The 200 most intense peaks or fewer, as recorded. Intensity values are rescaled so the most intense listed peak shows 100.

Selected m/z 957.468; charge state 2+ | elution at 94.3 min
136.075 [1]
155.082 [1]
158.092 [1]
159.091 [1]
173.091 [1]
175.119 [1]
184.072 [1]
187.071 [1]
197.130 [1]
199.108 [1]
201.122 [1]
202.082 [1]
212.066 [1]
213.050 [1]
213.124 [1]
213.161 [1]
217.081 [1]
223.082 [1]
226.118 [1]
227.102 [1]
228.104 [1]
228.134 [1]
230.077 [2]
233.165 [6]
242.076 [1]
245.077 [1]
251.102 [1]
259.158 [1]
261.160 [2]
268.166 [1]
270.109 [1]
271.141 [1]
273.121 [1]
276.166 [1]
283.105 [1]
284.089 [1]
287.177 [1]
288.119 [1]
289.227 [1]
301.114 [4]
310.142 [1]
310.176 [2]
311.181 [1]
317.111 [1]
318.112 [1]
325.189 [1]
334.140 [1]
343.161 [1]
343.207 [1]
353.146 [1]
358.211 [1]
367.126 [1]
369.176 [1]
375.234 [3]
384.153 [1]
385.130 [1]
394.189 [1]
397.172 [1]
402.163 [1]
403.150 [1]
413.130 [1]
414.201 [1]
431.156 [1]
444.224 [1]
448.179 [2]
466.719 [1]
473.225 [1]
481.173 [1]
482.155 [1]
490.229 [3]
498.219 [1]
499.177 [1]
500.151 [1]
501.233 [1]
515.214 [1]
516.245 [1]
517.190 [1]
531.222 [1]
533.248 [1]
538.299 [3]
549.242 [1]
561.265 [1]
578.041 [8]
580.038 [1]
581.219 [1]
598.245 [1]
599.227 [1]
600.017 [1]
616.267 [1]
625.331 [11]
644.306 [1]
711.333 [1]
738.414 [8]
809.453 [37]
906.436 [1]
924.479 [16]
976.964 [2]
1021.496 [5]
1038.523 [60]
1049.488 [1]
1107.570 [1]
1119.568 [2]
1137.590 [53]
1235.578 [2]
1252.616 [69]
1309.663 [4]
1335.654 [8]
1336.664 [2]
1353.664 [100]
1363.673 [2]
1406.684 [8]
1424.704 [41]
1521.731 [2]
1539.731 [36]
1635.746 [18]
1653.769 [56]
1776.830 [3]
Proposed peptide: FINDATDVNDALSYVTR
How sure: 99%
Other possibilities: none found
Mods: none
Calculated monoisotopic mass: 1912.9167 Da
Intensity explained: 91%
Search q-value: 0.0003
Organism: Mus musculus
Neutral mass: 1912.921 Da
Termini: one end was not made by the enzyme
Stretches of unproven order: F1-I2
Fragment annotation:
y1	175.119
y2	276.166
y3	375.234
y4	538.299
y5	625.331
y6	738.414
y7	809.453
y8	924.479
y9	1038.523
y10	1137.590
y11	1252.616
y12	1353.664
y13	1424.704
y14	1539.731
y15	1653.769
b2	261.160
b4	490.229
b5	561.265
y1-NH3	158.092
y3-NH3	358.211
y9-NH3	1021.496
y12-H2O	1335.654
y13-H2O	1406.684
y14-H2O	1521.731
y15-H2O	1635.746
b6-H2O	644.306
a2	233.165
internal-AT-H2O	155.082
internal-AT	173.091
internal-DA	187.071
internal-LS	201.122
internal-ND-CO	202.082
internal-TD	217.081
internal-IN	228.134
internal-ND	230.077
internal-SY	251.102
internal-DAT-H2O	270.109
internal-DAT	288.119
internal-NDA	301.114
internal-IND	343.161
internal-NDAT	402.163
internal-INDA	414.201
immonium Y	136.075
y12-H2O 13C	1336.664

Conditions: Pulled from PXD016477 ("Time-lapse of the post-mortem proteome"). The sample was obtained from Mus musculus. This study follows the proteome of the mouse mandible (dentary) through post-mortem time to see which cellular pathways persist or change after death. Dentaries from adult male mice kept at 21 °C after death were collected at 1, 3, 6, 24, 96, 168 and 720 h post-mortem, with three or four dentaries per time point, and compared by label-free spectral counting. Experimental condition: strain: CBB6F1; material: mandible (dentary); genotype: wild type; treatment: post-mortem at 21 °C; time: 24 h post-mortem. The digestion used trypsin. Instrument: Q Exactive.